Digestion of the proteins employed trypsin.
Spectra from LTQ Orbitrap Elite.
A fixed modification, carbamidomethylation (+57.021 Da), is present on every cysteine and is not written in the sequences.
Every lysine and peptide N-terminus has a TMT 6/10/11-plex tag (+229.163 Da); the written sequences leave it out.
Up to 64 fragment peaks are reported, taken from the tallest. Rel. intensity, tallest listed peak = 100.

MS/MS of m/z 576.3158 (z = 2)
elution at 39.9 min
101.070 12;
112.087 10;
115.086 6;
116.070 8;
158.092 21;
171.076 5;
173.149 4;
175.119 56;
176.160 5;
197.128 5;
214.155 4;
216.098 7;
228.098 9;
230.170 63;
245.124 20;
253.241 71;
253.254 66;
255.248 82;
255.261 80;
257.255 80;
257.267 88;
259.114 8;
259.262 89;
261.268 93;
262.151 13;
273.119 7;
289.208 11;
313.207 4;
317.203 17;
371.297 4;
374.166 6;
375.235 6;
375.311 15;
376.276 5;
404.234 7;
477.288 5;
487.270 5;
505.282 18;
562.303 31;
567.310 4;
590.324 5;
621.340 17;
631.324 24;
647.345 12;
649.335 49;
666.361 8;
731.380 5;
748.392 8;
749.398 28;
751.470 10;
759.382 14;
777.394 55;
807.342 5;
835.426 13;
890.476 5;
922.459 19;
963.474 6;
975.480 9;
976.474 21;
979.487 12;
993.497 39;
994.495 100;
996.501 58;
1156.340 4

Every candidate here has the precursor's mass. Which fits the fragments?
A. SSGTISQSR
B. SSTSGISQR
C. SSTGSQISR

(C)
Matched ions (b and y): 9 for A, 8 for B and 14 for C.

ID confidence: 99%
Fragment annotation:
| m/z | ion |
|---|---|
| 101.070 | imm Q |
| 112.087 | imm R-NH3 |
| 158.092 | y1-NH3+ |
| 175.119 | y1+ |
| 230.170 | whole tag |
| 245.124 | y2-NH3+ |
| 262.151 | y2+ |
| 273.119 | int. GSQ |
| 289.208 | a1+ |
| 317.203 | b1+ |
| 374.166 | int. TGSQ |
| 375.235 | y3+ |
| 404.234 | b2+ |
| 477.288 | a3+ |
| 487.270 | b3-H2O+ |
| 505.282 | b3+ |
| 562.303 | b4+ |
| 567.310 | precursor-H2O++ |
| 590.324 | y5+ |
| 621.340 | a5+ |
| 631.324 | b5-H2O+ |
| 647.345 | y6+ |
| 649.335 | b5+ |
| 748.392 | y7+ |
| 749.398 | a6+ |
| 759.382 | b6-H2O+ |
| 777.394 | b6+ |
| 835.426 | y8+ |
| 890.476 | b7+ |